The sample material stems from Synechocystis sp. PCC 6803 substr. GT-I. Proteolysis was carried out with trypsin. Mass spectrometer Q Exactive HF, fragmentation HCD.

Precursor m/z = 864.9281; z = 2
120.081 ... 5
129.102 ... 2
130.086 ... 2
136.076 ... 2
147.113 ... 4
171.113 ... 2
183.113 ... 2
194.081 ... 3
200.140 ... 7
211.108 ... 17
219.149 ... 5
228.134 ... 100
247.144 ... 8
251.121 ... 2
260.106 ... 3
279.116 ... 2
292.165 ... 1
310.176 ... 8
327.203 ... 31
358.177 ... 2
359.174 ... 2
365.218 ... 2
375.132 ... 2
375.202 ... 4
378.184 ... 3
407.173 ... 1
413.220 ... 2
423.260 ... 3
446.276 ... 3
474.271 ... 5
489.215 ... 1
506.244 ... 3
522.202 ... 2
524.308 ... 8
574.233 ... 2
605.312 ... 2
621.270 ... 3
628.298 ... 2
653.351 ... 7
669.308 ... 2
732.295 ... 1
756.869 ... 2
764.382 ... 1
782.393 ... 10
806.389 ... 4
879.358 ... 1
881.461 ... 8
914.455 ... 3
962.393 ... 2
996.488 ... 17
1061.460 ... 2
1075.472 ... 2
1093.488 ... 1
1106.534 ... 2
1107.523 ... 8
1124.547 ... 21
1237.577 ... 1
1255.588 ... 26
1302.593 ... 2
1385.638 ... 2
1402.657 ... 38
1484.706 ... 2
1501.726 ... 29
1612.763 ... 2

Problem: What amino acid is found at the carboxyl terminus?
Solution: K (lysine).

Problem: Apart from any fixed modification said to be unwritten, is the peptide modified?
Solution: Nope.

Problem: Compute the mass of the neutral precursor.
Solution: Take the m/z, subtract 1.00728, multiply what remains by 2, and you get 1727.842 Da.

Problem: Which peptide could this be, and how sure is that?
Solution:
- VQVFMQDVEETLYK - almost certain, 99%

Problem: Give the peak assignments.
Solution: y1+ at 147.113, y2+ at 310.176, y3+ at 423.260, y4+ at 524.308, y5+ at 653.351, y6+ at 782.393, y7+ at 881.461, y8+ at 996.488, y9+ at 1124.547, y10+ at 1255.588, y10++ at 628.298, y11+ at 1402.657, y12+ at 1501.726, b2+ at 228.134, b3+ at 327.203, b4+ at 474.271, b5+ at 605.312, y1-H2O+ at 129.102, y1-NH3+ at 130.086, y2-H2O+ at 292.165, y6-H2O+ at 764.382, y9-H2O+ at 1106.534, y9-NH3+ at 1107.523, y10-H2O+ at 1237.577, y11-NH3+ at 1385.638, y12-NH3+ at 1484.706, y13-NH3+ at 1612.763, y13-H2O++ at 806.389, b2-NH3+ at 211.108, a2+ at 200.140, a4+ at 446.276, internal VF-CO at 219.149, internal VF at 247.144, internal FM-CO at 251.121, internal MQ at 260.106, internal FM at 279.116, internal MQD at 375.132, internal QVF at 375.202, internal VFM at 378.184, internal FMQ at 407.173, internal QVFM at 506.244, internal FMQD at 522.202, imm. F at 120.081, imm. Y at 136.076